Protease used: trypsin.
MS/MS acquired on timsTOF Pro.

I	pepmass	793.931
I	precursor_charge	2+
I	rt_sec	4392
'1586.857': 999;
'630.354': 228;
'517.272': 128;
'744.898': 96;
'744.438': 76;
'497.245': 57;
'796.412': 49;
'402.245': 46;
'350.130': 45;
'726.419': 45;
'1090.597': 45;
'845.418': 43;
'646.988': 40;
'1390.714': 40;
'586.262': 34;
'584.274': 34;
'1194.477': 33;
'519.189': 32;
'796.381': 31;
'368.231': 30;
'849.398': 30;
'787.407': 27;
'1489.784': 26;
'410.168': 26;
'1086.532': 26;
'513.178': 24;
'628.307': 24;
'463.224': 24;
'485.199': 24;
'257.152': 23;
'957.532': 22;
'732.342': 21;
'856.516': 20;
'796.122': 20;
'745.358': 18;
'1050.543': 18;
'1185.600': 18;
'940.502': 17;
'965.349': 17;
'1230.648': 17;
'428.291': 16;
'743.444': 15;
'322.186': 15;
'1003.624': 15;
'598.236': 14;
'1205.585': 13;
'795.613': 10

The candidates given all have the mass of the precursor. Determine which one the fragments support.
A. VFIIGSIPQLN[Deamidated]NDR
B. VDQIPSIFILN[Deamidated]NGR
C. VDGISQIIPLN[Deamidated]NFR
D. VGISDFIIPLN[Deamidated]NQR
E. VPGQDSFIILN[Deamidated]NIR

E = VPGQDSFIILN[Deamidated]NIR.

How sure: 0.98
Peaks accounted for: 1586.857 [precursor], 630.354 [y5], 517.272 [y4], 497.245 [b5], 402.245 [y3], 726.419 [y6-17], 1390.714 [y12], 584.274 [b6], 485.199 [internal PGQDS], 856.516 [y7], 1185.600 [b11], 743.444 [y6]